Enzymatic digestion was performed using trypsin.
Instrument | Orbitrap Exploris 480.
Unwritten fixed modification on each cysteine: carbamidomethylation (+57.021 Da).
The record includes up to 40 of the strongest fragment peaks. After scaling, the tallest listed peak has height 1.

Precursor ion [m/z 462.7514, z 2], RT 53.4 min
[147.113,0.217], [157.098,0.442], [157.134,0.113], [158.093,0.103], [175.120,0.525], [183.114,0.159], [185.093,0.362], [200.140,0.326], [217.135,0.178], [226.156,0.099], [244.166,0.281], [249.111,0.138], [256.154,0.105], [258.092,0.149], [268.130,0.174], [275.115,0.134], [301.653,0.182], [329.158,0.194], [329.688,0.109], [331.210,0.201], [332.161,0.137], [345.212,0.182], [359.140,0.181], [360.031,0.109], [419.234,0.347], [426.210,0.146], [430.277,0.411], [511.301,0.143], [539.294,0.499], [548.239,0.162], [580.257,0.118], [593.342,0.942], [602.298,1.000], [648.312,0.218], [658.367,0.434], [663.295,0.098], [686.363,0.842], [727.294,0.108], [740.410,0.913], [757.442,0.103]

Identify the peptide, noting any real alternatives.
SPFYVGVR
Est. probability: 0.99

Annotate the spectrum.
157.10 is a2, 158.09 is y1-17, 175.12 is y1, 185.09 is b2, 331.21 is y3, 332.16 is b3, 419.23 is y7^2+, 430.28 is y4, 593.34 is y5, 740.41 is y6
Probable co-eluting peptide: GRDPLFVPCTPK/3 at m/z 462.91, with 147.11 is y1, 244.17 is y2, 329.16 is b3, 345.21 is y3, 426.21 is b4, 539.29 is b5, 602.30 is y5, 686.36 is b6